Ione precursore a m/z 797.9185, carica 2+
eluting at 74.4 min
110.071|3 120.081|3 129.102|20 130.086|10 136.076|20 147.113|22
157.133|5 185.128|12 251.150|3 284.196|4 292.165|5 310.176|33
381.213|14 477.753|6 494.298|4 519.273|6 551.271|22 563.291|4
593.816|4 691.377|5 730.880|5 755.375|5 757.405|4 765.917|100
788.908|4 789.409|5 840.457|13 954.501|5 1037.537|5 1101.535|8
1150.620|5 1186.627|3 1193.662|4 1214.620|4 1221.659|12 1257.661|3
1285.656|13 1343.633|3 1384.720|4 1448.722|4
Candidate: IAVADRVDNM(+15.99)LAYK, probability 70%; alternatively LAVADRVDNM(+15.99)LAYK, probability 30%
Precursor neutral mass: 1593.822 Da
What each peak is for the first candidate: {"129.102": "y1-H2O", "130.086": "y1-NH3", "136.076": "immonium Y", "147.113": "y1", "157.133": "a2", "185.128": "b2", "284.196": "b3", "292.165": "y2-H2O", "310.176": "y2", "381.213": "y3", "477.753": "b9^2+", "494.298": "y4", "551.271": "b10^2+", "563.291": "y9^2+", "691.377": "y6-CH4SO", "755.375": "y6", "765.917": "prec-CH4SO^2+", "788.908": "prec-H2O^2+", "789.409": "prec-NH3^2+", "840.457": "b8", "954.501": "b9", "1037.537": "b10-CH4SO", "1101.535": "b10", "1150.620": "b11-CH4SO", "1186.627": "a11", "1214.620": "b11", "1221.659": "b12-CH4SO", "1257.661": "a12", "1285.656": "b12", "1384.720": "b13-CH4SO", "1448.722": "b13"}

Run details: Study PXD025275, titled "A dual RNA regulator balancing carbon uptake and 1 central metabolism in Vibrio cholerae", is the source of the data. The sample material stems from Vibrio cholerae O1 biovar El Tor str. N16961. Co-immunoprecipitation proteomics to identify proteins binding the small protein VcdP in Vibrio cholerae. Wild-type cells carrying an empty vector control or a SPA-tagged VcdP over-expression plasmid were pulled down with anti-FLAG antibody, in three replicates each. Recorded for this sample: material: cell lysate immunoprecipitate; genotype: wild type with empty vector control; treatment: anti-FLAG pull-down; medium: LB; time: mid-log phase. The sample was digested using trypsin. Acquired on Q Exactive Plus with HCD.